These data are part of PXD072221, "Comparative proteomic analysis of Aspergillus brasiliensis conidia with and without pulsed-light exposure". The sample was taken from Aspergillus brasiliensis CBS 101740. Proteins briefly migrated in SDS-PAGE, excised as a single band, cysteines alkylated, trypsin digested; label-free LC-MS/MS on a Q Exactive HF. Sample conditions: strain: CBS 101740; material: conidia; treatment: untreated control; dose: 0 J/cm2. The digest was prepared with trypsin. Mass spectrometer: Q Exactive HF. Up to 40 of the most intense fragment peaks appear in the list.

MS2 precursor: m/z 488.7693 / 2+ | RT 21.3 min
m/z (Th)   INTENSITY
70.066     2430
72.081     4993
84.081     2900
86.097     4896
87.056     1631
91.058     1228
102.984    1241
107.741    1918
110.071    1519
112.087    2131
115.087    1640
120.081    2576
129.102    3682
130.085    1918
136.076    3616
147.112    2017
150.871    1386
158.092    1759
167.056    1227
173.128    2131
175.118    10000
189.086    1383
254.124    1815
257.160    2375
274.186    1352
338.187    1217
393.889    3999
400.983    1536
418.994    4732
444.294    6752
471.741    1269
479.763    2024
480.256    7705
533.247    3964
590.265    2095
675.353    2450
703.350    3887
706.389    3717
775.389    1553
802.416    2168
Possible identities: {"NRFDGIVR": "99%"}
Formula: C42H69N15O12; Calculated mass: 975.5250 Da; Explained intensity: 61%; Cleavages seen: 5 of 7; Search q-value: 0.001; Order not shown by the fragments: N1-R2, F3-D4
Peak assignments: {"175.118": "y1", "480.256": "p-NH3 2+", "444.294": "y4", "72.081": "imm V", "86.097": "imm L/I", "533.247": "b4", "703.350": "b6", "706.389": "y6", "120.081": "imm F", "675.353": "a6", "257.160": "y2-NH3", "802.416": "b7", "112.087": "imm R-NH3", "590.265": "b5", "479.763": "p-H2O 2+", "254.124": "b2-NH3", "158.092": "y1-NH3", "87.056": "a1", "274.186": "y2"}